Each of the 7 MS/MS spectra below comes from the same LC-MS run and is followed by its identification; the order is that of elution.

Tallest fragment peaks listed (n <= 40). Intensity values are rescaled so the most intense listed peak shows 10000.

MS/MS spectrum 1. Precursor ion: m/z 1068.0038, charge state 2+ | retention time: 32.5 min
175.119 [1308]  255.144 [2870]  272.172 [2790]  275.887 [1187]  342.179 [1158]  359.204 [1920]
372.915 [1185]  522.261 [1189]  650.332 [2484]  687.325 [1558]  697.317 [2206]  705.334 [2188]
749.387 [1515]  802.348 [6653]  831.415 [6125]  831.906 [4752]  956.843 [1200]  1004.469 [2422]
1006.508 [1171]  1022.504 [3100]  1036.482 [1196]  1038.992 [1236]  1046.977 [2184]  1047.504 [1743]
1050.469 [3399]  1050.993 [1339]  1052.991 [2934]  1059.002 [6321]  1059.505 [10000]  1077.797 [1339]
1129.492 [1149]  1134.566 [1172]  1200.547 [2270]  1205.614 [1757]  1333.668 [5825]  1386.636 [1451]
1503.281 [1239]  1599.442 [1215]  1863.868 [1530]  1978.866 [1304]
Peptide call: AIC[+57.0215]EGRDQAQAWVQYSPR (near certain)
Cleavages seen: 13 of 17 | Order not fixed by the main ion series: A1-E4, G5-R6
Fragment assignments: y1 = 175.119, y2-NH3 = 255.144, y2 = 272.172, y3-NH3 = 342.179, y3 = 359.204, y4 = 522.261, y5 = 650.332, b6 = 687.325, y6 = 749.387, b7 = 802.348, y14^2+ = 831.415, y8 = 1006.508, parent-H2O^2+ = 1059.002, parent-NH3^2+ = 1059.505, b10 = 1129.492, y9 = 1134.566, b11 = 1200.547, y10 = 1205.614, y11 = 1333.668, b12 = 1386.636, b16 = 1863.868

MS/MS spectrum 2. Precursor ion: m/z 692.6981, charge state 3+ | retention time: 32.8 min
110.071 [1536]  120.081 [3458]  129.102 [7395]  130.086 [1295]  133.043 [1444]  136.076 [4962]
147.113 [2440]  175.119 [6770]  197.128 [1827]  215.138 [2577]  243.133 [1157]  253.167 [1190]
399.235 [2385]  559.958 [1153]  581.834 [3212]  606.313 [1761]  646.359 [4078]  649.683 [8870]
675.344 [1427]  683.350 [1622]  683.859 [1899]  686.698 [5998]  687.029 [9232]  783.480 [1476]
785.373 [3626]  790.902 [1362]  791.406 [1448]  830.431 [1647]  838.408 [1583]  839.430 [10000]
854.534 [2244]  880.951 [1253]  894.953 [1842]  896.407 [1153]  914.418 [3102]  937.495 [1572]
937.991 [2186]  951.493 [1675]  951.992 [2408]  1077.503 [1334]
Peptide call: ELRPSSDEYQAARATLLR (near certain)
Cleavages seen: 10 of 17 | Order not fixed by the main ion series: S5-D7, Q10-T15
Fragment assignments: Imm-Y = 136.076, y1 = 175.119, a2 = 215.138, b2 = 243.133, b3 = 399.235, y15^3+ = 559.958, y10^2+ = 581.834, y11^2+ = 646.359, y17^3+ = 649.683, parent-H2O^3+ = 686.698, parent-NH3^3+ = 687.029, y7-NH3 = 783.480, b7 = 785.373, y14^2+ = 790.902, y14^2+ 13C = 791.406, y15-H2O^2+ = 830.431, b15^2+ = 838.408, y15^2+ = 839.430, y8-NH3 = 854.534, b16^2+ = 894.953, b8-H2O = 896.407, b8 = 914.418, b17^2+ = 951.493, b17^2+ 13C = 951.992, b9 = 1077.503

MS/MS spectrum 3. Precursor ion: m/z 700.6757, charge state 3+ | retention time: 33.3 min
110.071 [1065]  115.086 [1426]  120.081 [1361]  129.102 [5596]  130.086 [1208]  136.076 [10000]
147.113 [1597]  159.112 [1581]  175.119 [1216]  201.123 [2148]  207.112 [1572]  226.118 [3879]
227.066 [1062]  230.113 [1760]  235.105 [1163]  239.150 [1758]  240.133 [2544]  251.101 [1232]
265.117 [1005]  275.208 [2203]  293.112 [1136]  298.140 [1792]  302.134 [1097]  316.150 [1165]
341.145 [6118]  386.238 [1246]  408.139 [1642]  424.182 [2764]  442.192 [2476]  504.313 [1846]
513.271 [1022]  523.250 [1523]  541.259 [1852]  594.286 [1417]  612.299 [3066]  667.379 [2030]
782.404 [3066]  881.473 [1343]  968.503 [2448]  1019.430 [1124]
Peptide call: PQDTVAYEDLSVDYTQKK (near certain)
Cleavages seen: 13 of 17 | Order not fixed by the main ion series: P1-Q2, Y7-D9, T15-Q16
Fragment assignments: y1-H2O = 129.102, y1-NH3 = 130.086, Imm-Y = 136.076, y1 = 147.113, int TV = 201.123, int AY-CO = 207.112, b2 = 226.118, int TQ = 230.113, int AY = 235.105, int YT = 265.117, y2 = 275.208, int YE = 293.112, int DTV-H2O = 298.140, int SVD = 302.134, int DTV = 316.150, b3 = 341.145, y3-NH3 = 386.238, int YED = 408.139, b4-H2O = 424.182, b4 = 442.192, y4 = 504.313, b5-H2O = 523.250, b5 = 541.259, b6-H2O = 594.286, b6 = 612.299, y5 = 667.379, y6 = 782.404, y7 = 881.473, y8 = 968.503, b9 = 1019.430

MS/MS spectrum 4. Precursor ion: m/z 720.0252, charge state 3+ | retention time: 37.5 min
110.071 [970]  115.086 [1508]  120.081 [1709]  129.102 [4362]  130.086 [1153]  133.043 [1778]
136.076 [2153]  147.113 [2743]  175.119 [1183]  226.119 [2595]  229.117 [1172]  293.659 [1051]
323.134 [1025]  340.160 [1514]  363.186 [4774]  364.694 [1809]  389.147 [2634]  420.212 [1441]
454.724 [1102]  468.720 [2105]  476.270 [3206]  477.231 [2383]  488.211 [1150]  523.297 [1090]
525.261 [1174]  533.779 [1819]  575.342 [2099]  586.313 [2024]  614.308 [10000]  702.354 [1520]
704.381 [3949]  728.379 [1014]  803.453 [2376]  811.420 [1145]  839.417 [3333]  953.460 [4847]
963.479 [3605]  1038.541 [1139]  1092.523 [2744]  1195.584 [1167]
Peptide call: SPRLC[+57.0215]PQNLEC[+57.0215]VEVISEK (near certain)
Cleavages seen: 11 of 17 | Order not fixed by the main ion series: S1-C5, P6-Q7, S16-E17
Fragment assignments: y1-H2O = 129.102, y1-NH3 = 130.086, Imm-C(cam) = 133.043, y1 = 147.113, int PQ = 226.119, int VE = 229.117, int PQN = 340.160, y3 = 363.186, int EC[+57.0215]V = 389.147, b7^2+ = 420.212, b8-NH3^2+ = 468.720, y4 = 476.270, b8^2+ = 477.231, b9-NH3^2+ = 525.261, b9^2+ = 533.779, y5 = 575.342, a5 = 586.313, b5 = 614.308, y6 = 704.381, y7 = 803.453, a7 = 811.420, b7 = 839.417, b8 = 953.460, y8 = 963.479, y9 = 1092.523, b10 = 1195.584

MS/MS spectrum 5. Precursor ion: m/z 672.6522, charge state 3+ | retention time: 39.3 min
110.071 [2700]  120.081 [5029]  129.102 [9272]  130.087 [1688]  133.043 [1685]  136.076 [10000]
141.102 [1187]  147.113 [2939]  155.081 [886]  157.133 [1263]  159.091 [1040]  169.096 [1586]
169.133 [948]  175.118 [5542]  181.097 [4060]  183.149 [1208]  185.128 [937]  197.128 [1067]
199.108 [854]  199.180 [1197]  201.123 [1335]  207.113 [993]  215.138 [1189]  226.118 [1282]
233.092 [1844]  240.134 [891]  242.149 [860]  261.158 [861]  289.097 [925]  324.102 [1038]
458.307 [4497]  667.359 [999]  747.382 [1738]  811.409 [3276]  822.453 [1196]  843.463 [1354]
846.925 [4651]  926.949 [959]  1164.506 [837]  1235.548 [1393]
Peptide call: YC[+57.0215]AGAC[+57.0215]EAAARVYDLGLR (very likely)
Cleavages seen: 7 of 17 | Order not fixed by the main ion series: G4-A5, E7-D14, L15-L17
Fragment assignments: Imm-C(cam) = 133.043, Imm-Y = 136.076, y1 = 175.118, int C[+57.0215]AG = 289.097, b2 = 324.102, y4 = 458.307, y12^2+ = 667.359, y13^2+ = 747.382, y15^2+ = 811.409, y16^2+ = 846.925, y17^2+ = 926.949

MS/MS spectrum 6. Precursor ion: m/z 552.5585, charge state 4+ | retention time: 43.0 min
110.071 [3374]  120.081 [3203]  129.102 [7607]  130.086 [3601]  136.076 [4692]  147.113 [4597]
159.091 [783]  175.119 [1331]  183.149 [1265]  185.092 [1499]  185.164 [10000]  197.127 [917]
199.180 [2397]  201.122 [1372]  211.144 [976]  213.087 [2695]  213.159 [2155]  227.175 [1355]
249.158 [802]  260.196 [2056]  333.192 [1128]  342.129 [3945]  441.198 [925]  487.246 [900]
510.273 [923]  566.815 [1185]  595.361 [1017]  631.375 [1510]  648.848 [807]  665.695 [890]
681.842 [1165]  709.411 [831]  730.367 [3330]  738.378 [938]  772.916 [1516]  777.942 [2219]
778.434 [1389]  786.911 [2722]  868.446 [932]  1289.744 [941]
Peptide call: VIPDEVHQNQILRELYLK (very likely)
Cleavages seen: 6 of 17 | Order not fixed by the main ion series: V1-I2, P3-V6, N9-Y16
Fragment assignments: Imm-H = 110.071, y1-H2O = 129.102, y1-NH3 = 130.086, Imm-Y = 136.076, y1 = 147.113, int IP-CO = 183.149, int PD-CO = 185.092, a2 = 185.164, int IL-CO = 199.180, int IP = 211.144, int PD = 213.087, b2 = 213.159, int IL = 227.175, y2 = 260.196, int PDE = 342.129, int PDEV = 441.198, y16^3+ = 665.695, y11^2+ = 709.411, y12^2+ = 777.942, y10 = 1289.744

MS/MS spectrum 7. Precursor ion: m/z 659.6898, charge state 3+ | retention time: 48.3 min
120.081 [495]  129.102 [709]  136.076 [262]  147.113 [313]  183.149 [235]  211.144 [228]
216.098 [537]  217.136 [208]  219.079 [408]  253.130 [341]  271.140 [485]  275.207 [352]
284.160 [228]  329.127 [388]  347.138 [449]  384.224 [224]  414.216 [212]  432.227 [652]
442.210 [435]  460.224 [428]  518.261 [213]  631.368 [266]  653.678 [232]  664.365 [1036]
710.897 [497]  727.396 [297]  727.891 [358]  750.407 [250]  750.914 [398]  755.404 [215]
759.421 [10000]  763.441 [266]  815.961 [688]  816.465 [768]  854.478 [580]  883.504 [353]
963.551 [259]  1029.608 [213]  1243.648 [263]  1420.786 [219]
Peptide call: AGSMLPPVNFSIVPYEKK (near certain)
Cleavages seen: 10 of 17 | Order not fixed by the main ion series: A1-S3, P7-F10, S11-I12, Y15-E16
Fragment assignments: Imm-F = 120.081, y1-H2O = 129.102, Imm-Y = 136.076, y1 = 147.113, int LP-CO = 183.149, int LP = 211.144, b3 = 216.098, int SM = 219.079, y2 = 275.207, y4^2+ = 284.160, b4-H2O = 329.127, b4 = 347.138, a5 = 432.227, b5-H2O = 442.210, b5 = 460.224, int PYEK = 518.261, y5 = 664.365, y12^2+ = 710.897, y13-NH3^2+ = 750.914, y13^2+ = 759.421, y6 = 763.441, y14^2+ = 815.961, y14^2+ 13C = 816.465, y8 = 963.551, y12 = 1420.786

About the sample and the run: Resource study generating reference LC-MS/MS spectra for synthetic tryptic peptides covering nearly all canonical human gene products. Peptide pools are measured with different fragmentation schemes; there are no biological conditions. Recorded for this sample: run type: standard. The peptide ions were fragmented by HCD. Sample: chemically synthesised peptides.